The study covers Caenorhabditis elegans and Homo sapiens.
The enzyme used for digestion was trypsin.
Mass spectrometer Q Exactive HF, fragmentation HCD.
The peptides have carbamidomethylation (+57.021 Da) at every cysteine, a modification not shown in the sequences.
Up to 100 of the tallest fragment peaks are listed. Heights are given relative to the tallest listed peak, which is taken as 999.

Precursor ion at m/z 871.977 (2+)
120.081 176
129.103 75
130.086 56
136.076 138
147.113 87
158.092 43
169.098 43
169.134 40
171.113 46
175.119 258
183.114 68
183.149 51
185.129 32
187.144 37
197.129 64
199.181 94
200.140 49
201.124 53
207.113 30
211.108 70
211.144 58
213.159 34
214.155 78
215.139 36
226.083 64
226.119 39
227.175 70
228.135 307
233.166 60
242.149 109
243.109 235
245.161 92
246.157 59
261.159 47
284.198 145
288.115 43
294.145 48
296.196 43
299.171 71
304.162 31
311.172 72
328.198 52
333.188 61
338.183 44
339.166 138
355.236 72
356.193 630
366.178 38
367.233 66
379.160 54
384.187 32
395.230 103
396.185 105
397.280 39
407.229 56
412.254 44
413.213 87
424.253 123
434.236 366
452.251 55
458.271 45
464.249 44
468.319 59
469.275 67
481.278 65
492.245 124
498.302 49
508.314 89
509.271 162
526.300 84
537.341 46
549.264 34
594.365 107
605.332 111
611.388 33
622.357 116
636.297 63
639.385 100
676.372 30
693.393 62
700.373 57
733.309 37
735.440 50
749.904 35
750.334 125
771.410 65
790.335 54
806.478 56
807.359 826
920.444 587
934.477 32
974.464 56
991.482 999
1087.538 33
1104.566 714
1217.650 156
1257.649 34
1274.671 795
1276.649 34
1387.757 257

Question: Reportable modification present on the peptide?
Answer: No.

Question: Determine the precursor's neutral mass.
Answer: In daltons, 1741.939, from (m/z − 1.00728) × 2.

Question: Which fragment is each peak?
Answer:
158.09 y_1-NH3
171.11 internal-LG
175.12 y_1
185.13 internal-LA
199.18 internal-LL-CO
200.14 a_2
211.11 b_2-NH3
214.16 internal-QL-CO
227.18 internal-LL
228.14 b_2
242.15 internal-QL
243.11 internal-NQ
246.16 y_2
284.20 internal-LGL
299.17 internal-QLG
328.20 a_3
333.19 y_3
338.18 b_3-H2O
339.17 b_3-NH3
355.24 internal-GLLA
356.19 b_3
397.28 internal-LGLL
412.25 internal-QLGL
413.21 internal-NQLG
434.24 y_4
452.25 b_4-NH3
469.28 b_4
498.30 a_5
509.27 b_5-NH3
526.30 b_5
549.26 y_5
611.39 a_6
622.36 b_6-NH3
636.30 y_6
639.39 b_6
733.31 y_7-NH3
735.44 b_7-NH3
749.90 y_15-NH3++
750.33 y_7
790.34 y_8-NH3
806.48 b_8-NH3
807.36 y_8
920.44 y_9
974.46 y_10-NH3
991.48 y_10
1087.54 y_11-NH3
1104.57 y_11
1217.65 y_12
1257.65 y_13-NH3
1274.67 y_13
1387.76 y_14

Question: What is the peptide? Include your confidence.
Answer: LNQLGLLAIGNSDTSAR
Certainty: 98%

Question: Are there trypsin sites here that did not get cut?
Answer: Missed sites: 0.